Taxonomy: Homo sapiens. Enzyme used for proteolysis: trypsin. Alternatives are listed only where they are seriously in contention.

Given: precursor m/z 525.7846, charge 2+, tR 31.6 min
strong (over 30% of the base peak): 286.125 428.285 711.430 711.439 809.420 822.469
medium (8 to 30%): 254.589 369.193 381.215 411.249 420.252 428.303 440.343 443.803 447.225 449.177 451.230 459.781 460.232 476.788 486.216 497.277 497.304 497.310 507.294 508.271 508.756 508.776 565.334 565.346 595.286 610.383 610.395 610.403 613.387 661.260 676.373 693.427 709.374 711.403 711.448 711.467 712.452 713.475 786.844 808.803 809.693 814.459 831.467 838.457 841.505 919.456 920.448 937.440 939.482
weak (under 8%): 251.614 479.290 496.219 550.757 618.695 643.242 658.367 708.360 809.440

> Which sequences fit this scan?
LQTLS[+79.9663]PALK - confident, 99%

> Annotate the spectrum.
* 420.25 = y8-98(2+)
* 428.29 = y4
* 449.18 = internal-LS[+79.9663]PA
* 460.23 = y8-18(2+)
* 476.79 = precursor-98(2+)
* 497.31 = y5-98
* 595.29 = y5
* 610.40 = y6-98
* 708.36 = y6
* 711.44 = y7-98
* 809.42 = y7
* 919.46 = y8-18
* 920.45 = y8-17

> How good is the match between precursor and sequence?
Expected m/z 525.7834; deviation +2.3 ppm.

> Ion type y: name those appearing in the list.
y4, y5, y6 and y7.

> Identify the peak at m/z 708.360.
The identity of the m/z 708.360 peak is y6: the last 6 residues (LSPALK), charge 1+.

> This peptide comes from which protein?
Origin recognition complex subunit 1 (ORC1, Q13415), residues 283 to 291.